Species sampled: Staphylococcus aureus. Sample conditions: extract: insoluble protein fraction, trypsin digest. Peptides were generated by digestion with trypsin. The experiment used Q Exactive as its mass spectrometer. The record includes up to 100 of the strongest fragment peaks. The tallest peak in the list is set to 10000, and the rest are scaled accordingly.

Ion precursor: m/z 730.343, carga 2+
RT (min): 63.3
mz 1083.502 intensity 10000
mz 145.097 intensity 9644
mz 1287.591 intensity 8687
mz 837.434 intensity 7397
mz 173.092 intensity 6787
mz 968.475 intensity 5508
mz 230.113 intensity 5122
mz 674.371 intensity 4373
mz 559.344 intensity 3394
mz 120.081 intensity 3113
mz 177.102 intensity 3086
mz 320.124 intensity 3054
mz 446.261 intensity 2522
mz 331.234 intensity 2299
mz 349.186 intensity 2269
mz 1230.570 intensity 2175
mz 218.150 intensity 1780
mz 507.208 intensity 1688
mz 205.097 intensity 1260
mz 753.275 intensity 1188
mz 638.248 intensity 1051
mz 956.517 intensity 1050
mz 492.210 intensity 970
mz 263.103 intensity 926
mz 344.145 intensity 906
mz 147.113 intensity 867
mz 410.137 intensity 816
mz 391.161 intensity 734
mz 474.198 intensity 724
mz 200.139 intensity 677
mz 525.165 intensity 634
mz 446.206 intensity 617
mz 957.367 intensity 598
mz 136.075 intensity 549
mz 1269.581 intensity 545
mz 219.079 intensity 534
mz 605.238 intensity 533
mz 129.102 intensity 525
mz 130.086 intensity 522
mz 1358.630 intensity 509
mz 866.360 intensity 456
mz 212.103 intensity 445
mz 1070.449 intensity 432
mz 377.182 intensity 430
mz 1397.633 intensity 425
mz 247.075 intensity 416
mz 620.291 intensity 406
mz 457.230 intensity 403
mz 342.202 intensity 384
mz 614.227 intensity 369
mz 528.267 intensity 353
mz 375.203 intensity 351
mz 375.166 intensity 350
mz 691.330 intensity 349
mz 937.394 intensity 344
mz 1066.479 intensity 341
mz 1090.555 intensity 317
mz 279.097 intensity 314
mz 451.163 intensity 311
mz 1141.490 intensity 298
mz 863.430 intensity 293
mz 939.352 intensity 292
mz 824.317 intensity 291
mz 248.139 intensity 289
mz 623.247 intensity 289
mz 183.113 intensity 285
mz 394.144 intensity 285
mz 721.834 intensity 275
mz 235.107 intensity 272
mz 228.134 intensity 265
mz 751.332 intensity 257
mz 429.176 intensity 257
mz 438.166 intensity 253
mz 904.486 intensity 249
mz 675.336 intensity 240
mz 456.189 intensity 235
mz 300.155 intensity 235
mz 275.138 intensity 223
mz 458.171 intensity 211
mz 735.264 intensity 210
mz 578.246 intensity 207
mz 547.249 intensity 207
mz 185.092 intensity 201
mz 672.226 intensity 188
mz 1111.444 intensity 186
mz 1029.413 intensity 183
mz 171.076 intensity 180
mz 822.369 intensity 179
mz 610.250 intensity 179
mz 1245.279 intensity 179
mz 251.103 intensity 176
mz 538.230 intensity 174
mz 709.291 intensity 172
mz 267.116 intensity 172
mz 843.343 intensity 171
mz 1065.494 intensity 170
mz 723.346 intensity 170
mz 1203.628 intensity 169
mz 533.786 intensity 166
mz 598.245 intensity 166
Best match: TAGFDMYDLDLAK
Conf.: firm
PTMs: none; Formula: C65H98N14O22S; Theoretical neutral mass: 1458.6701 Da; Explained intensity: 86%; Measured neutral mass: 1458.671 Da
Assigned peaks: {"immonium F": 120.081, "y1-H2O": 129.102, "y1-NH3": 130.086, "immonium Y": 136.075, "a2": 145.097, "y1": 147.113, "b2": 173.092, "internal GF-CO": 177.102, "y2-H2O": 200.139, "internal GF": 205.097, "b3-H2O": 212.103, "y2": 218.150, "internal DM-CO": 219.079, "b3": 230.113, "internal FD-CO": 235.107, "internal DM": 247.075, "internal YD-CO": 251.103, "internal FD": 263.103, "internal YD": 279.097, "internal DLA": 300.155, "internal GFD": 320.124, "y3": 331.234, "internal LDL": 342.202, "internal DLD": 344.145, "a4": 349.186, "b4": 377.182, "internal AGFD": 391.161, "internal FDM": 394.144, "internal DMY": 410.137, "y4": 446.261, "internal GFDM": 451.163, "internal DLDL": 457.230, "b5-H2O": 474.198, "b5": 492.210, "internal YDLD": 507.208, "internal DMYD": 525.165, "y5": 559.344, "b6-H2O": 605.238, "b6": 623.247, "y6": 674.371, "prec-NH3^2": 721.834, "y7": 837.434, "y8": 968.475, "y9-H2O": 1065.494, "y9-NH3": 1066.479, "y9": 1083.502, "b10-H2O": 1111.444, "y10": 1230.570, "y11-H2O": 1269.581, "y11": 1287.591, "y12": 1358.630}